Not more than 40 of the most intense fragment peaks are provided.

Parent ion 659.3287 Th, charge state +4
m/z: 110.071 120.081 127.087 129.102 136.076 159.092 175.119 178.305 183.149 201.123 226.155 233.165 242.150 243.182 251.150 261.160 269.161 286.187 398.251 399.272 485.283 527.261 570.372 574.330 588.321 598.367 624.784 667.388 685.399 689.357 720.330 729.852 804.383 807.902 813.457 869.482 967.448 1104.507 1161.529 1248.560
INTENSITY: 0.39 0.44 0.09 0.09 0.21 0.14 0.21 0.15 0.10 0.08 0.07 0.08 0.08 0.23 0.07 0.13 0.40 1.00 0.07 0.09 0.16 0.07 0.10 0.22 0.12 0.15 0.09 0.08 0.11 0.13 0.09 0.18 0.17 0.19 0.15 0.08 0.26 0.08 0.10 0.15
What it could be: {"RLQSLSQTFDPLSGHYDDGGVSVR": "99%"}
Elemental formula: C113H176N34O39; Mass error: +0.9 ppm; Explained intensity: 54%; Backbone bonds with an ion: 14 of 23; Peptide ends: one end was not made by the enzyme; Order not fixed by the main ion series: R1-Q3, T8-D10, P11-L12, G19-V23
Peak annotations: 120.081 (imm. F), 110.071 (imm. H), 967.448 (y(9)), 574.330 (y(6)), 136.076 (imm. Y), 175.119 (y(1)), 729.852 (y(14)++), 804.383 (y(8)), 485.283 (b(4)), 1248.560 (y(12)), 813.457 (b(7)), 598.367 (b(5)), 689.357 (y(7)), 685.399 (b(6)), 1161.529 (y(11)), 570.372 (a(5)), 624.784 (y(12)++), 127.087 (b(2)-NH3++), 667.388 (b(6)-H2O), 201.123 (internal-SL), 242.150 (internal-LQ), 1104.507 (y(10)), 398.251 (b(3))

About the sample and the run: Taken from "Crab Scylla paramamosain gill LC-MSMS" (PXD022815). Sample source (organism): Scylla paramamosain. Proteolysis: trypsin. Fragment spectra were generated by HCD and measured on Orbitrap Fusion Lumos.